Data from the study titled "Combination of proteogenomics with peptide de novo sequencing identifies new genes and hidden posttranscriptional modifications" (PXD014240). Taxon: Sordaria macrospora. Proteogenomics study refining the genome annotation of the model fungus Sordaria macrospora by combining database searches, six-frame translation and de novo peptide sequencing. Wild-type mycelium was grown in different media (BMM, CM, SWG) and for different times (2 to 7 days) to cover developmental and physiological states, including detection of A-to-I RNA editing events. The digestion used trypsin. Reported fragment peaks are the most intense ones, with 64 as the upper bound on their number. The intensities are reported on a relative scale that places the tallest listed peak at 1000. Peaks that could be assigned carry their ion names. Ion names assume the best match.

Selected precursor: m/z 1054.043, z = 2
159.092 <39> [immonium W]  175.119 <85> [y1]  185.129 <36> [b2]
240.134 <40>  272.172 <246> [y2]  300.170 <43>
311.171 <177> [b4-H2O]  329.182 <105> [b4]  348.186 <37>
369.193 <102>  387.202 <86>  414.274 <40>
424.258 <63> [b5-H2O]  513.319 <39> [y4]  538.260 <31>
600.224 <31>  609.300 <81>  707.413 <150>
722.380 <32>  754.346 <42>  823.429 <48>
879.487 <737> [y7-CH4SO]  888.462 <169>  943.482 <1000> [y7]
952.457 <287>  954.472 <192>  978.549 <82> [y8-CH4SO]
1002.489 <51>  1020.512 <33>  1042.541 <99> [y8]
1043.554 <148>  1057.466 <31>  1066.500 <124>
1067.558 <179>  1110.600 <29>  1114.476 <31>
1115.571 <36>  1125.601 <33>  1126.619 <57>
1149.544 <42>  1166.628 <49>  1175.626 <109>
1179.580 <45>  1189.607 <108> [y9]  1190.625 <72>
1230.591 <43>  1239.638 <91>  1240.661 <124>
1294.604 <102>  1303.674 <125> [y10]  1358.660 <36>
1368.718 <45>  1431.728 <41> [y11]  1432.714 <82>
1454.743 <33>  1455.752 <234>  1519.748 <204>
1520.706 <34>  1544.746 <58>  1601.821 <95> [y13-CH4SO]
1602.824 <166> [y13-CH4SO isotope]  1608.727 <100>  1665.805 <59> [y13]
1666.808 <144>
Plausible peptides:
1) ALGSIFSQNFVPWM[Oxidation]LQPR [secure]
Modified residues: oxidation on M14
Formula: C98H147N25O25S
Theoretical neutral mass: 2106.0721 Da
Backbone bonds with an ion: 11 of 17
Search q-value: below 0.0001
Organism: Sordaria macrospora
Neutral mass: 2106.071 Da
Order taken from the database: A1-L2, G3-S4, F6-S7, P12-M14, L15-Q16